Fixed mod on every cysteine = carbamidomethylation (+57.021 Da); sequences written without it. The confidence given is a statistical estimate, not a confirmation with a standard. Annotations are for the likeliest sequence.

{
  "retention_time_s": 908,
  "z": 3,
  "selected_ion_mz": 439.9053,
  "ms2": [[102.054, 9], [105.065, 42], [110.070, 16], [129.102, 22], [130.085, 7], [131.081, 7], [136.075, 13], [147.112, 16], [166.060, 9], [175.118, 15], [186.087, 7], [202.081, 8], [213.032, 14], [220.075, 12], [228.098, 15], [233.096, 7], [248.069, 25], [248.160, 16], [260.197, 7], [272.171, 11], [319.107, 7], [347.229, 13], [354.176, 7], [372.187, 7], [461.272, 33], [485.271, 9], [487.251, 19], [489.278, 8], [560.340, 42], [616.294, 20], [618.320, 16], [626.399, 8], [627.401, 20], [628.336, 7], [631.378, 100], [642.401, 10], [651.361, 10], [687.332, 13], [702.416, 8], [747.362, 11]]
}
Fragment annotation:
* 631.378 = y6
* 560.340 = y5
* 129.102 = y1-H2O
* 616.294 = b6
* 487.251 = b5
* 248.160 = y2
* 147.112 = y1
* 347.229 = y3
* 687.332 = b7
* 102.054 = imm. E
* 702.416 = y7
* 130.085 = y1-NH3
Putative peptide: KETGAEAANVVTK (99%)
PTMs: none
Chemical formula: C55H96N16O21
Mass error: +0.4 ppm
Organism: Toxoplasma gondii
Precursor neutral mass: 1316.694 Da

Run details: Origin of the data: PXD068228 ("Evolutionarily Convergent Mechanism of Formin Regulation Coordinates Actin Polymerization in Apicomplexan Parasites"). Sample source (organism): Toxoplasma gondii ME49. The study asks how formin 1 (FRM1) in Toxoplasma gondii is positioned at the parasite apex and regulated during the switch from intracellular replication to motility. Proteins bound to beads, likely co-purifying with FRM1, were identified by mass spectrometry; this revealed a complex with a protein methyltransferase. Recorded for this sample: strain: ME49; extract: in-gel tryptic digest. The protease used was trypsin. MS/MS acquired on Orbitrap Eclipse.